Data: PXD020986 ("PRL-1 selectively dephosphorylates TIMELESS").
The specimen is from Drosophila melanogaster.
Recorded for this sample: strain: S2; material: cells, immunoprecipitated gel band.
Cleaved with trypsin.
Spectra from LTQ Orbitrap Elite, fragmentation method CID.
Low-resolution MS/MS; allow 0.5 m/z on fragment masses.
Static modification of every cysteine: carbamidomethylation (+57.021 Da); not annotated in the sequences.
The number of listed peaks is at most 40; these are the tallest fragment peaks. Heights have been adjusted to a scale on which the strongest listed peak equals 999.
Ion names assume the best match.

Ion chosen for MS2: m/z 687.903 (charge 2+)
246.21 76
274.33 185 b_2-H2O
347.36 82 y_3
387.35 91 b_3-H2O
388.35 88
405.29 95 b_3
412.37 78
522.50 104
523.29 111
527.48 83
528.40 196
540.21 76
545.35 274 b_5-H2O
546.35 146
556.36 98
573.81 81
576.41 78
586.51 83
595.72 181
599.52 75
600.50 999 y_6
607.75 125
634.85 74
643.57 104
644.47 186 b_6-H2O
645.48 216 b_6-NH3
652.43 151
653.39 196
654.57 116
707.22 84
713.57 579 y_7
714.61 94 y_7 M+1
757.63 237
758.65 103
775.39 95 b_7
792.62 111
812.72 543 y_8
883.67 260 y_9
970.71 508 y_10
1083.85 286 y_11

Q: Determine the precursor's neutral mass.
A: 1373.791 Da. Working: subtract the proton mass 1.00728 from the m/z, then multiply by 2.

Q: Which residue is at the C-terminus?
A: K = lysine.

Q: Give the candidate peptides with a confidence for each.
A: QYISAVIPGVSIK - 99%

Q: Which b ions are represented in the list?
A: b3 and b7.

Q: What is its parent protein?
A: Discs large 5, isoform A (Dlg5, Q9VKG8), residues 1879 to 1891.

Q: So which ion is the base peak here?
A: You are looking at y_6 at m/z 600.50, which corresponds to the last 6 residues (PGVSIK), charge 1+.